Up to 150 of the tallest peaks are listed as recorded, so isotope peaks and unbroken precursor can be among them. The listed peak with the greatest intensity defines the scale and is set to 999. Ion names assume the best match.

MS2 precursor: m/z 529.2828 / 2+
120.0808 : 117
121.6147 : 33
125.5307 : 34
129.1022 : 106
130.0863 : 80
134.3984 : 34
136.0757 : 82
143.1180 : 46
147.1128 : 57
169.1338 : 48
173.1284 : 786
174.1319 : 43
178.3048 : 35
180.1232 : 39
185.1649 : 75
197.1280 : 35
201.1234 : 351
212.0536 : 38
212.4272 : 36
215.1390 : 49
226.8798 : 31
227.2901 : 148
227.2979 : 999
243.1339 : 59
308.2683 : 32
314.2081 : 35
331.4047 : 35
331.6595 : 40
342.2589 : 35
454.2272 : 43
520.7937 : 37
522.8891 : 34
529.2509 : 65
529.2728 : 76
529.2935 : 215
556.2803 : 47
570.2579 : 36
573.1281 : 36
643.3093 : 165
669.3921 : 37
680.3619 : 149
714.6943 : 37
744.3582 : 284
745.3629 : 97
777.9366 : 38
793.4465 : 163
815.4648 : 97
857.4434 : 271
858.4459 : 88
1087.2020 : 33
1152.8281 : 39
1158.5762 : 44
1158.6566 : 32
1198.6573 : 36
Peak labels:
- y1-H2O, 129.1022
- y1-NH3, 130.0863
- Imm-Y, 136.0757
- y1, 147.1128
- a2, 173.1284
- a2 isotope, 174.1319
- int LT-H2O, 197.1280
- b2, 201.1234
- int LT, 215.1390
- b3, 314.2081
- y4, 556.2803
- y5, 643.3093
- y6-CH4SO, 680.3619
- y6, 744.3582
- y6 isotope, 745.3629
- y7-CH4SO, 793.4465
- y7, 857.4434
- y7 isotope, 858.4459
Likeliest peptide: SLLTSM[Oxidation]YVK (secure, 99%)
Calculated mass: 1056.5525 Da | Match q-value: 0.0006 | From protein: Coagulation factor VIII (F8, P00451) | Organism: Homo sapiens

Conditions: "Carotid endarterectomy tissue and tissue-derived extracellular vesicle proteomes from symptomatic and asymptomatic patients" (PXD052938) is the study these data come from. The sample originates from Homo sapiens. Carotid endarterectomy specimens from symptomatic and asymptomatic patients were dissected into the maximally diseased plaque zone and adjacent marginal zones. Extracellular vesicles were isolated from each region and profiled by label-free proteomics alongside a subset of intact tissues. The aim is to see how the plaque vesicle proteome differs by symptom status and tissue region. The sample was digested using trypsin. Instrument used: Orbitrap Exploris 480. Fragmentation used: HCD.